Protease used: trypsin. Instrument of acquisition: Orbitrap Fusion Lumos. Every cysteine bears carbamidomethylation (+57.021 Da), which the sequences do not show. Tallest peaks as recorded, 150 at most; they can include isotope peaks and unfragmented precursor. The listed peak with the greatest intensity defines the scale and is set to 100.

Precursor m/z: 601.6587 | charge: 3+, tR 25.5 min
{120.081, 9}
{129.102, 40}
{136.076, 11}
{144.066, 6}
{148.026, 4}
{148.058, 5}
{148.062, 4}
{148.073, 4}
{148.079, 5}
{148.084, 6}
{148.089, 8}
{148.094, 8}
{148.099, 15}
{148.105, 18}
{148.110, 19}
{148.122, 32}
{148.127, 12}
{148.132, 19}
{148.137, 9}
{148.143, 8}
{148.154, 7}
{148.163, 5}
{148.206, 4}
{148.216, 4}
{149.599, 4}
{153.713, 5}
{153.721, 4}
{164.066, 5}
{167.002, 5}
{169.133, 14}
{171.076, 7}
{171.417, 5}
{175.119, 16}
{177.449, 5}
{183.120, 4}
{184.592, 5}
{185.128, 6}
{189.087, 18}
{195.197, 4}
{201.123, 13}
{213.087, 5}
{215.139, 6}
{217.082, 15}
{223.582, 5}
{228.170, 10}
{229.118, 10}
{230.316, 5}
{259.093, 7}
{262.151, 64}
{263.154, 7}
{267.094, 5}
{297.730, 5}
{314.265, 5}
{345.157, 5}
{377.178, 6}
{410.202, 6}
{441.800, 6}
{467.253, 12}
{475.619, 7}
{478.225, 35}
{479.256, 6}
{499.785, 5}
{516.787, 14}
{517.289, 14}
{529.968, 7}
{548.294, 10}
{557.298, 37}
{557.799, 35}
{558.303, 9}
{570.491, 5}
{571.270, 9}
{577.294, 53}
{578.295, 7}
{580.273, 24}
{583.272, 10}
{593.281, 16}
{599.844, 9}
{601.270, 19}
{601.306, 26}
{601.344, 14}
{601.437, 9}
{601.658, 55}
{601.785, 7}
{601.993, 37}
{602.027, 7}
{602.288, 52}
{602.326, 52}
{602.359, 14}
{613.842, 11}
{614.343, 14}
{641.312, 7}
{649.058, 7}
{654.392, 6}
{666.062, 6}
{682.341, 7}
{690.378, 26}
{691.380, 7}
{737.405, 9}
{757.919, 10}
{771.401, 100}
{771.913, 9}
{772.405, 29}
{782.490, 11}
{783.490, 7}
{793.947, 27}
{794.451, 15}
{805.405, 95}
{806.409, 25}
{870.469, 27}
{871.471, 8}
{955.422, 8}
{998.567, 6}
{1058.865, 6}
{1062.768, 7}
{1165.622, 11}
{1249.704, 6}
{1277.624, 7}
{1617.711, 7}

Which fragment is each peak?
y1 +R 175.12, y2 +S 262.15, y3 +D 377.18, y4 +T 478.23, y5 +V 577.29, y6 +I 690.38, y7 +D 805.41, y8++ +K 467.25, y9++ +V 516.79, y13++ 737.41, y14++ +I 793.95, b2 +SE 217.08, b7 771.40, b8 +V 870.47, b9 +K 998.57, b9++ 499.79, b10++ +D 557.30, b11++ +I 613.84, b10-H2O++ 548.29, a2 189.09, parent+++ 601.66, internal-VT 201.12, internal-VK 228.17, internal-LD 229.12, y2 M+1 263.15, y9++ M+1 517.29, b10++ M+1 557.80, b10++ M+2 558.30, y5 M+1 578.30, parent+++ M+1 601.99, parent+++ M+2 602.33, b11++ M+1 614.34, y6 M+1 691.38, b7 M+1 772.41, y14++ M+1 794.45, y7 M+1 806.41, b8 M+1 871.47

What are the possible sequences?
{"SEIGRLDVKDIVTDSR": "99%"}

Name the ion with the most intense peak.
At m/z 771.401: b7, corresponding to the first 7 residues (SEIGRLD), charge 1+.